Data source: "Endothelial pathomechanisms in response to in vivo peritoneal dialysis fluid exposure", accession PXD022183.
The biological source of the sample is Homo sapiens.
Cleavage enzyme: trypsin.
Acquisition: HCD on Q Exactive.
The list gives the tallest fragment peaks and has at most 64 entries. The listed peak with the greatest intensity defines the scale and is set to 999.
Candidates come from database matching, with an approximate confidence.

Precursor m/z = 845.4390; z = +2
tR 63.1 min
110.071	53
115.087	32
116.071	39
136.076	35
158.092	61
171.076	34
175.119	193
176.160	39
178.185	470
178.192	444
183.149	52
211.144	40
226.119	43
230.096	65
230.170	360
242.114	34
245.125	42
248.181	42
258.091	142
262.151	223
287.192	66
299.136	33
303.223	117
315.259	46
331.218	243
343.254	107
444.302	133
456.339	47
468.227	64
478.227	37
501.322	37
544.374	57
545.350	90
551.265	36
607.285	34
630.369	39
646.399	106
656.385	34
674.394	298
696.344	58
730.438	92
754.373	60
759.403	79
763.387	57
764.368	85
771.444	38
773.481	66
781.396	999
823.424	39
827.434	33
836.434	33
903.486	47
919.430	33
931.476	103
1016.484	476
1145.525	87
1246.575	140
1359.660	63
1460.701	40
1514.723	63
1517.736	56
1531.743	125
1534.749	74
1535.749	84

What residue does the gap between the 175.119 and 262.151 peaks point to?
A gap of 87.032 fits serine (S), residue mass 87.032.

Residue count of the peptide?
13 residues in total.

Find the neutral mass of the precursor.
Applying (m/z − 1.00728) × 2 yields 1688.863 Da.

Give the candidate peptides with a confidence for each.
{"(+229.16)-TLTEPC(+57.02)PLASESR": "near certain"}

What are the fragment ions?
* 175.119 = y1
* 262.151 = y2
* 478.227 = y4
* 759.403 = y7
* 919.430 = y8
* 1016.484 = y9
* 1145.525 = y10
* 1246.575 = y11
* 1359.660 = y12
* 331.218 = b1
* 444.302 = b2
* 545.350 = b3
* 674.394 = b4
* 771.444 = b5
* 931.476 = b6
* 158.092 = y1-NH3
* 245.125 = y2-NH3
* 656.385 = b4-H2O
* 303.223 = a1
* 646.399 = a4
* 903.486 = a6
* 836.434 = parent-H2O^2+
* 468.227 = PC(+57.02)PL internal
* 230.170 = whole tag